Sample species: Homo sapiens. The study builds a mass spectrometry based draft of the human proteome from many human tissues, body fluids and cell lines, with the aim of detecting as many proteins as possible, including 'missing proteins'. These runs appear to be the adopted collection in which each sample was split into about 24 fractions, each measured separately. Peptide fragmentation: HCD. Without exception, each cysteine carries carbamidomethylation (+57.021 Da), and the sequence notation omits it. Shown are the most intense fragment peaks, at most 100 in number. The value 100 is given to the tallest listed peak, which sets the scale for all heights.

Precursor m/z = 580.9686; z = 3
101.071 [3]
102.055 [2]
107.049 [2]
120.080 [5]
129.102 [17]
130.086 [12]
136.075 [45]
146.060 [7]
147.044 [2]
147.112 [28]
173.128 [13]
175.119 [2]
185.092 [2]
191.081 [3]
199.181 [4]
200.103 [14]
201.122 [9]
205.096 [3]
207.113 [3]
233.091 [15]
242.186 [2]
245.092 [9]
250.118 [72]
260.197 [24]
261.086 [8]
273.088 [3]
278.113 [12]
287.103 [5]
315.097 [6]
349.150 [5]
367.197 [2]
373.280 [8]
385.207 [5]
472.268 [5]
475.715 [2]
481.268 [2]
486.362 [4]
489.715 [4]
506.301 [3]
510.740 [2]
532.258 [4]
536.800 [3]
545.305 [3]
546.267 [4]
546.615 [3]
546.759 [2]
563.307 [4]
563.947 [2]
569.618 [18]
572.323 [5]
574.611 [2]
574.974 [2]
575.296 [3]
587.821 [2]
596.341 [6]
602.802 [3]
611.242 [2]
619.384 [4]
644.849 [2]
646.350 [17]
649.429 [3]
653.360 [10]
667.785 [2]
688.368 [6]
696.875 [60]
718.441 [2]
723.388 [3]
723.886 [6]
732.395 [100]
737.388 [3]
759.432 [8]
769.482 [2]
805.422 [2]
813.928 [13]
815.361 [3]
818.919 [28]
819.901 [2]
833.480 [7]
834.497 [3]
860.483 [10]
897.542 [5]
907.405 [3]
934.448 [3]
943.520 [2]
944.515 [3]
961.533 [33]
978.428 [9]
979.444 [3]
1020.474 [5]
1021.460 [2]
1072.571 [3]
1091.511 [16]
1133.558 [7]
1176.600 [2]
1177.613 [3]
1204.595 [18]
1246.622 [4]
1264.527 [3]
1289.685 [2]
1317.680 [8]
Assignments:
147.112	y1
260.197	y2
373.280	y3
486.362	y4
649.429	y5
596.341	y9^2+
653.360	y10^2+
696.875	y11^2+
732.395	y12^2+
813.928	y13^2+
278.113	b2
349.150	b3
129.102	y1-H2O
130.086	y1-NH3
242.186	y2-H2O
587.821	y9-NH3^2+
644.849	y10-NH3^2+
688.368	y11-NH3^2+
723.388	y12-H2O^2+
723.886	y12-NH3^2+
261.086	b2-NH3
250.118	a2
575.296	precursor-NH3^3+
101.071	Q immonium
102.055	E immonium
136.075	Y immonium
Sequence: NYASNQREEYLLLK (99%)
PTMs: none | Mass error: -0.2 ppm | Share of listed intensity explained: 52% | Cleavages seen: 10 of 13 | Protein match: Ras GTPase-activating-like protein IQGAP2 (IQGAP2, Q13576) | Location: 924-937 | Taxon: Homo sapiens | Measured neutral mass: 1739.884 Da | Order not fixed by the main ion series: Q6-E9